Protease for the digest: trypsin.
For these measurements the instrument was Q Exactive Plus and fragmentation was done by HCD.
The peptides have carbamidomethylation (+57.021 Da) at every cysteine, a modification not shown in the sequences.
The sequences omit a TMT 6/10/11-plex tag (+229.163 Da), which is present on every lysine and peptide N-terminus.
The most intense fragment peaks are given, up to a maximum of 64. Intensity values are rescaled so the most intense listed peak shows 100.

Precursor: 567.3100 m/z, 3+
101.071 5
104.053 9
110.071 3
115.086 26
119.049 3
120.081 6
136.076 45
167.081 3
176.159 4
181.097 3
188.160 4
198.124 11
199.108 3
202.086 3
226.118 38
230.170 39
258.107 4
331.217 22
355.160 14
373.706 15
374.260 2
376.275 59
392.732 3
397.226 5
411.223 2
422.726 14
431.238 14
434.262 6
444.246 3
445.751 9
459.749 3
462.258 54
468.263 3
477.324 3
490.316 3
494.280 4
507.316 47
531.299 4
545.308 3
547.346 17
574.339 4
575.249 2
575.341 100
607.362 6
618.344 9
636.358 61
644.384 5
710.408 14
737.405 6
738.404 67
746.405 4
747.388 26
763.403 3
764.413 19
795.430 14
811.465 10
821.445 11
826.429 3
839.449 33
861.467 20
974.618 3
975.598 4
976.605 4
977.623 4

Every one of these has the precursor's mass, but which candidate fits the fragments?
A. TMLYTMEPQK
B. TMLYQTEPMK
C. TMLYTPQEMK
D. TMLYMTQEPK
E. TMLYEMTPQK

Pick C, TMLYTPQEMK.

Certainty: very high, 99%
Peak identities:
376.275 y1+
507.316 y2+
636.358 y3+
764.413 y4+
861.467 y5+
431.238 y5++
331.217 b1+
462.258 b2+
575.341 b3+
738.404 b4+
839.449 b5+
618.344 y3-H2O+
746.405 y4-H2O+
747.388 y4-NH3+
373.706 y4-H2O++
422.726 y5-NH3++
444.246 b2-H2O+
821.445 b5-H2O+
434.262 a2+
547.346 a3+
710.408 a4+
181.097 int TP-H2O
198.124 int PQ-CO
199.108 int TP
226.118 int PQ
258.107 int QE
355.160 int PQE
101.071 Imm-Q
104.053 Imm-M
136.076 Imm-Y
230.170 cleaved tag